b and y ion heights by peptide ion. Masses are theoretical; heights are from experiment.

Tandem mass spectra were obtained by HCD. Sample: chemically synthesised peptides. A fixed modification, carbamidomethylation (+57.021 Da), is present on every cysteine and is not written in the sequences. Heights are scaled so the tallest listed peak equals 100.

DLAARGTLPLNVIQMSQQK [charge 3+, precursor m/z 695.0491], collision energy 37
147.113 [35.6] y1
229.118 [11.8] b2
275.171 [15.6] y2
300.155 [13.9] b3
403.230 [6.0] y3
448.253 [15.3] b9++
490.262 [22.5] y4
611.351 [7.3] b12++
621.302 [25.6] y5
685.363 [18.7] b7
749.361 [26.4] y6
798.447 [100.0] b8
862.445 [37.7] y7
961.514 [9.3] y8
1008.584 [23.2] b10
1122.627 [29.3] b11

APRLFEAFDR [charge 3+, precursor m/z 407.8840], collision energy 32
163.103 [1.0] b3++
169.097 [2.1] b2
175.119 [79.5] y1
219.111 [10.9] y3++
254.629 [2.7] y4++
290.146 [39.0] y2
293.179 [1.1] b5++
325.198 [18.4] b3
357.700 [6.6] b6++
437.214 [87.9] y3
438.282 [24.6] b4
508.251 [100.0] y4
527.277 [14.7] y8++
575.804 [80.8] y9++
585.351 [43.3] b5
637.294 [32.6] y5
714.393 [43.0] b6
784.362 [6.7] y6
785.430 [4.1] b7
897.446 [7.2] y7

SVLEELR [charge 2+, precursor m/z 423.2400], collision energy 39
175.119 [39.9] y1
187.108 [25.8] b2
288.203 [47.3] y2
417.246 [25.8] y3
546.288 [44.1] y4
558.277 [1.3] b5
659.372 [100.0] y5
758.441 [1.9] y6

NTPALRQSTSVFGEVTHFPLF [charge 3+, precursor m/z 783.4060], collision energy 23
166.086 [44.9] y1
216.098 [48.0] b2
279.170 [5.9] y2
313.151 [3.4] b3
376.223 [20.0] y3
485.259 [5.5] b9++
523.292 [15.9] y4
528.775 [9.2] b10++
578.309 [16.6] b11++
597.303 [15.0] y10++
651.844 [7.4] b12++
653.373 [8.4] b6
660.350 [9.7] y5
680.354 [4.2] b13++
744.876 [9.6] b14++
761.398 [10.4] y6
794.410 [3.7] b15++
860.466 [9.9] y7
868.464 [4.0] b8
913.463 [15.8] b17++
969.511 [7.5] b9
986.997 [50.5] b18++
989.509 [8.8] y8
1035.524 [8.8] b19++
1046.531 [38.4] y9
1056.543 [8.5] b10
1067.060 [100.0] y19++
1092.066 [52.4] b20++
1155.612 [19.7] b11
1193.599 [36.2] y10
1292.667 [4.3] y11
1302.680 [3.7] b12

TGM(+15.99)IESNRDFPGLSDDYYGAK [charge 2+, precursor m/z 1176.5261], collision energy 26
275.171 [28.0] y3
306.112 [4.3] b3
438.235 [13.1] y4
548.238 [3.9] b5
601.298 [54.9] y5
716.325 [41.4] y6
831.352 [6.2] y7
902.910 [6.3] y16++
918.384 [17.6] y8
957.912 [4.9] b17++
1020.441 [40.6] b9
1067.955 [5.5] b19++
1167.510 [100.0] b10
1185.542 [32.5] y11
1332.611 [28.2] y12
1434.668 [6.1] b13

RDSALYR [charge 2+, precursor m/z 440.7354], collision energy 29
175.119 [100.0] y1
272.135 [20.7] b2
338.182 [5.7] y2
543.289 [61.3] b5
609.336 [36.5] y5
706.352 [35.8] b6
724.362 [40.1] y6

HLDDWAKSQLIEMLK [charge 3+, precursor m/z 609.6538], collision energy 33
147.113 [94.7] y1
251.150 [66.2] b2
260.197 [38.0] y2
391.237 [23.2] y3
481.204 [40.9] b4
520.280 [25.8] y4
541.257 [15.9] b9++
545.320 [25.9] y9++
633.364 [24.8] y5
667.283 [16.7] b5
673.879 [14.9] y11++
718.862 [21.6] b12++
731.392 [19.4] y12++
738.321 [100.0] b6
746.448 [39.2] y6
788.906 [30.9] y13++
961.539 [74.6] y8
1089.634 [25.3] y9

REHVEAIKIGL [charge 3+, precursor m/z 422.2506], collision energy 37
132.102 [11.4] y1
189.123 [9.6] y2
212.109 [16.9] b3++
261.643 [5.0] b4++
286.151 [18.0] b2
302.207 [2.3] y3
326.164 [15.8] b5++
361.683 [14.4] b6++
421.771 [3.9] y8++
423.210 [100.0] b3
430.302 [11.7] y4
522.278 [6.2] b4
538.814 [1.1] b9++
543.386 [2.1] y5
614.424 [2.6] y6
651.321 [11.7] b5
722.358 [19.0] b6
743.466 [1.1] y7
835.442 [9.3] b7
963.537 [1.5] b8

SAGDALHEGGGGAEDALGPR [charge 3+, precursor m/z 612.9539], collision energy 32
159.076 [57.3] b2
175.119 [4.1] y1
216.098 [6.7] b3
221.642 [0.8] y4++
272.172 [6.1] y2
329.193 [45.9] y3
331.125 [4.1] b4
402.162 [2.0] b5
442.277 [26.3] y4
448.199 [0.8] b10++
476.710 [0.7] b11++
505.220 [3.3] b12++
513.314 [35.3] y5
515.246 [1.5] b6
540.739 [1.6] b13++
593.278 [0.8] y13++
605.260 [3.3] b14++
628.341 [40.0] y6
652.305 [4.0] b7
661.808 [44.1] y14++
718.350 [9.0] y15++
753.868 [16.9] y16++
757.384 [25.8] y7
781.348 [3.1] b8
811.382 [8.5] y17++
828.421 [5.5] y8
831.871 [2.9] b19++
838.369 [1.8] b9
839.893 [100.0] y18++
875.411 [10.9] y19++
885.442 [5.7] y9
895.390 [3.1] b10
942.464 [6.7] y10
952.412 [3.3] b11
999.485 [8.6] y11
1009.433 [9.4] b12
1056.507 [34.9] y12
1080.470 [6.2] b13
1185.549 [24.1] y13
1209.513 [1.7] b14
1322.608 [7.9] y14
1324.540 [1.6] b15
1395.577 [2.3] b16

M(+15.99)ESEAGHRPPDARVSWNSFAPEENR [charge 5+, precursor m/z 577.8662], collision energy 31
175.119 [6.7] y1
277.085 [7.6] b2
289.162 [9.3] y2
322.654 [64.6] y5++
358.172 [4.8] y6++
364.117 [1.6] b3
418.204 [13.7] y3
493.160 [1.5] b4
532.244 [1.0] y9++
546.255 [2.0] b15+++
547.247 [22.3] y4
608.281 [5.0] b16+++
612.259 [5.5] b11++
625.631 [4.2] y16+++
644.300 [100.0] y5
646.295 [29.2] b17+++
675.306 [37.1] b18+++
710.016 [1.4] y18+++
715.337 [25.8] y6
718.334 [3.0] y12++
724.329 [3.4] b19+++
748.008 [1.2] b20+++
774.709 [2.1] y20+++
780.359 [1.2] b21+++
798.388 [1.4] y21+++
831.903 [2.1] y14++
841.402 [1.6] y22+++
862.405 [4.4] y7
914.378 [1.9] b8
937.943 [1.4] y16++
949.437 [2.5] y8
968.940 [3.2] b17++
1012.456 [5.6] b18++

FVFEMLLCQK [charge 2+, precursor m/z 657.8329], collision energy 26
147.113 [11.2] y1
247.144 [43.0] b2
275.171 [10.0] y2
394.213 [7.4] b3
435.202 [16.4] y3
523.255 [9.2] b4
534.764 [16.1] y8++
548.286 [18.8] y4
661.370 [14.9] y5
792.411 [35.6] y6
921.453 [25.2] y7
1068.522 [100.0] y8

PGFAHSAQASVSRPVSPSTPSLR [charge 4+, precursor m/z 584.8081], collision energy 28
155.081 [21.0] b2
175.119 [14.2] y1
236.648 [30.0] y4++
255.627 [13.1] b5++
287.171 [6.9] y5++
299.143 [25.4] b6++
302.150 [3.2] b3
334.661 [18.6] b7++
373.187 [4.9] b4
375.235 [7.9] y3
379.214 [26.3] y7++
398.690 [81.8] b8++
422.730 [6.3] y8++
432.886 [4.8] b13+++
434.209 [34.1] b9++
472.288 [62.7] y4
477.725 [16.5] b10++
498.260 [6.9] b15+++
510.246 [18.1] b5
527.271 [20.4] b16+++
573.336 [16.2] y5
588.632 [8.3] b18+++
597.278 [10.4] b6
622.315 [5.2] b19+++
642.357 [47.7] y12++
655.348 [20.7] y19+++
660.367 [13.4] y6
679.027 [8.1] y20+++
691.891 [38.3] y13++
728.050 [13.7] y21+++
735.407 [95.9] y14++
747.057 [74.3] y22+++
757.420 [13.8] y7
770.926 [100.0] y15++
790.402 [21.4] b16++
796.374 [10.2] b8
834.955 [34.3] y16++
867.411 [7.0] b9
870.474 [14.4] y17++
882.445 [11.9] b18++
913.990 [8.4] y18++
932.969 [6.2] b19++

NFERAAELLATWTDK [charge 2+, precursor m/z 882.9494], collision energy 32
147.113 [56.7] y1
262.140 [68.4] y2
363.187 [100.0] y3
466.235 [21.7] b8++
522.777 [19.5] b9++
547.262 [16.3] b4
549.267 [76.7] y4
558.296 [13.2] b10++
608.820 [10.3] b11++
618.299 [3.7] b5
650.314 [52.1] y5
687.872 [16.4] y12++
689.337 [11.9] b6
721.352 [42.9] y6
752.383 [3.2] b13++
752.394 [3.2] y13++
809.897 [10.8] b14++
818.379 [50.0] b7
825.928 [3.5] y14++
834.436 [19.2] y7
931.463 [66.8] b8
947.520 [13.2] y8
1044.547 [69.0] b9
1076.562 [4.3] y9
1115.584 [76.0] b10
1147.599 [9.3] y10
1216.632 [82.8] b11
1218.636 [9.1] y11
1374.738 [28.4] y12
1402.711 [25.6] b12
1503.759 [16.2] b13
1503.780 [16.2] y13
1618.786 [15.4] b14

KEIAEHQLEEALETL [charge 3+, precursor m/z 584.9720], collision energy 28
132.102 [65.1] y1
233.150 [46.8] y2
362.192 [4.6] y3
418.717 [3.1] b7++
539.780 [4.5] b9++
604.301 [22.9] b10++
639.820 [100.0] b11++
696.362 [68.8] b12++
708.367 [2.8] b6
760.883 [51.3] b13++
1207.595 [3.6] b10
1278.632 [3.3] b11